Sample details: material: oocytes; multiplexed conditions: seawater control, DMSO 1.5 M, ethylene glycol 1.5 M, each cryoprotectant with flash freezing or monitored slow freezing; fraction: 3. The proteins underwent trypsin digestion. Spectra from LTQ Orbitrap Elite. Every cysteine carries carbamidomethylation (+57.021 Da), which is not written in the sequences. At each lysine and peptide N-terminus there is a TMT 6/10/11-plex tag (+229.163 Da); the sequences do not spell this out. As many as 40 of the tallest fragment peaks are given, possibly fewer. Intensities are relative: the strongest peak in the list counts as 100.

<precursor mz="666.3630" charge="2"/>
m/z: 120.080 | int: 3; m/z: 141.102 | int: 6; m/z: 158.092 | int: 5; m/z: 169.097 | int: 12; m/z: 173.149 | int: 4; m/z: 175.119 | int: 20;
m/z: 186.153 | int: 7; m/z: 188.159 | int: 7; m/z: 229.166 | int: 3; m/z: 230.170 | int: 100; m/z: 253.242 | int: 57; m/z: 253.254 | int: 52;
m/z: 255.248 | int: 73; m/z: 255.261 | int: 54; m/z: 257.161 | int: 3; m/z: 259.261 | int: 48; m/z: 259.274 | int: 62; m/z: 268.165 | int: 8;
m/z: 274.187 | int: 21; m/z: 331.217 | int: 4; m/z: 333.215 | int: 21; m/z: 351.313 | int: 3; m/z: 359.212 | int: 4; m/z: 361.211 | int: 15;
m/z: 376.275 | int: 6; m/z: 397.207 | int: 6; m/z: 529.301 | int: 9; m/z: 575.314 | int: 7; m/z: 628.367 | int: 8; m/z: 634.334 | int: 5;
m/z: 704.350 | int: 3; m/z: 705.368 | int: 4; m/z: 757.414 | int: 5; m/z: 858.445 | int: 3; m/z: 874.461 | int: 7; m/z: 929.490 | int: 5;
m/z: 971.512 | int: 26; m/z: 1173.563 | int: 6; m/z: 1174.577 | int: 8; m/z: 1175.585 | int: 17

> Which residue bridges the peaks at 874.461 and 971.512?
Peak-to-peak difference 97.051; matches proline (P), residue mass 97.053.

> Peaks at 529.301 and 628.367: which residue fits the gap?
Gap: 99.066 | Match: valine (V) | Residue mass: 99.068

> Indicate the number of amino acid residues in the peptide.
Residue count: 10.

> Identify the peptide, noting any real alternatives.
1) MPAVETAEVR [very high, 99%]

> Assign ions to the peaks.
158.092 is y1-NH3+; 175.119 is y1+; 230.170 is cleaved tag; 257.161 is y2-NH3+; 268.165 is int PAV; 274.187 is y2+; 333.215 is a1+; 361.211 is b1+; 397.207 is int PAVE; 529.301 is b3+; 575.314 is y5+; 628.367 is b4+; 704.350 is y6+; 757.414 is b5+; 874.461 is y8+; 929.490 is b7+; 971.512 is y9+

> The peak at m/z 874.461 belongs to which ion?
The identity of the m/z 874.461 peak is y8+: the last 8 residues (AVETAEVR), charge 1+.

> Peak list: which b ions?
b1, b3, b4, b5 and b7.

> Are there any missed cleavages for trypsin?
It has none.

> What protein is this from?
Pyruvate dehydrogenase phosphatase regulatory subunit (MGAL_10B084078, A0A8B6DJK7), residues 347 to 356.